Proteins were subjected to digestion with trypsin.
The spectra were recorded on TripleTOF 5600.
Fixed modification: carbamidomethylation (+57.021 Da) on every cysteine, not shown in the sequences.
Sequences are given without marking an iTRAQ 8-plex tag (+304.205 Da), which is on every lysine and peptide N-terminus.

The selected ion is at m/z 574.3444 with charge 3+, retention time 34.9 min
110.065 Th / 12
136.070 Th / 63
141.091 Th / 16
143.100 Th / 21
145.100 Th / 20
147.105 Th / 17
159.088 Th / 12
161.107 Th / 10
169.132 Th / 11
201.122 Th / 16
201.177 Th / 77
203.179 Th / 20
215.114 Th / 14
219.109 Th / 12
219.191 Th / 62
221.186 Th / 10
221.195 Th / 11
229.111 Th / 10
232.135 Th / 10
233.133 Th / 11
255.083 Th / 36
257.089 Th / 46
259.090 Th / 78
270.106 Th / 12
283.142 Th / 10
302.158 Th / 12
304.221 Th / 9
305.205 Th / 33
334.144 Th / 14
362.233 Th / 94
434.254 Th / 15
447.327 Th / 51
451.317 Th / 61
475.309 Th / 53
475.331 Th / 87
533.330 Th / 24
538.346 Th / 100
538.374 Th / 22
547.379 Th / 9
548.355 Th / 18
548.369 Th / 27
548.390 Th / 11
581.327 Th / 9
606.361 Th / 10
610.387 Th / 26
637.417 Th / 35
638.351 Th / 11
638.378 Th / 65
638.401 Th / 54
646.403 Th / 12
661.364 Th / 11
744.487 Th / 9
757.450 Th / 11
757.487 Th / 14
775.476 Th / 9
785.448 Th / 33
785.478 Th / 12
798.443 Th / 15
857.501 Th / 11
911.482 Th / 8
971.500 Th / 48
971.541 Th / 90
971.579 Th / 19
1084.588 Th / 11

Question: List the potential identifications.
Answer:
- GIYFADLVSK [0.99]

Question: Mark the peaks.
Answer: [(451.317, "y1"), (538.346, "y2"), (637.417, "y3"), (362.233, "b1"), (475.309, "b2"), (638.378, "b3"), (785.448, "b4"), (971.500, "b6"), (1084.588, "b7"), (447.327, "a2"), (610.387, "a3"), (757.450, "a4")]

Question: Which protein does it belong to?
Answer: Poly [ADP-ribose] polymerase (Ahy_B06g079884, A0A444YGG5), residues 881 to 890 (not unique: other genes encoding it, 1).